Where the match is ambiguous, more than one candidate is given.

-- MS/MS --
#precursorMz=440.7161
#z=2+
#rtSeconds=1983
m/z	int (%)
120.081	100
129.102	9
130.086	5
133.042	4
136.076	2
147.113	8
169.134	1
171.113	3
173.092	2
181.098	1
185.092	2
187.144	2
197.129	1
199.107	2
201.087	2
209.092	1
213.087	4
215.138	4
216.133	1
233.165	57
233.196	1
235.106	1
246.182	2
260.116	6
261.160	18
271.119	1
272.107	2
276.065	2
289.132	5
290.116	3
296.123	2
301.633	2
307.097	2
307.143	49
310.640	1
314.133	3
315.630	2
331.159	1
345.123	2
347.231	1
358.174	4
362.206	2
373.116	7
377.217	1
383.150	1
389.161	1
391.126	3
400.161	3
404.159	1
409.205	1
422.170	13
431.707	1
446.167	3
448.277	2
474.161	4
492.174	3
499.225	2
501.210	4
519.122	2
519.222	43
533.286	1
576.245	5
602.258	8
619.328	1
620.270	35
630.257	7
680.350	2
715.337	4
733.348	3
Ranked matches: {"FLTPDC(+57.02)K": 0.99}
Chemical formula: C39H61N9O12S | Calculated mass: 879.4160 Da | Precursor error: +1.8 ppm | Share of listed intensity explained: 86% | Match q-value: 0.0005 | Species: Homo sapiens | Specificity: one end was not made by the enzyme | Residues the ladder does not order: none
Ion assignments:
- Imm-F, 120.08
- a2+, 233.17
- y2+, 307.14
- y4+, 519.22
- y5+, 620.27
- b2+, 261.16
- y3+, 422.17
- y1-H2O+, 129.10
- y1+, 147.11
- y5-H2O+, 602.26
- internal PDC(+57.02), 373.12
- y4++, 260.12
- y1-NH3+, 130.09
- y2-H2O+, 289.13
- y6-H2O+, 715.34
- internal LT, 215.14
- internal PD, 213.09
- y6-H2O++, 358.17
- Imm-C(cam), 133.04
- y4-H2O+, 501.21
- internal TPD, 314.13
- y2-NH3+, 290.12
- y6+, 733.35
- internal TP-CO, 171.11
- internal TPD-H2O, 296.12
- internal TP, 199.11
- internal LT-CO, 187.14
- y5-H2O++, 301.63
- internal DC(+57.02), 276.07
- b3+, 362.21
- internal PD-CO, 185.09
- internal LT-H2O, 197.13
- y3-H2O+, 404.16
- precursor-H2O++, 431.71
- y5++, 310.64
- internal TP-H2O, 181.10

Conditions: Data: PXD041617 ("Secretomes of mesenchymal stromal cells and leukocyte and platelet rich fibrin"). This one is from Homo sapiens. Experimental condition: material: L-PRF conditioned medium; extract: conditioned medium, 3 kDa ultrafiltration. Proteolytic enzyme: trypsin. The measurements used LTQ Orbitrap Elite as the mass spectrometer and HCD for fragmentation.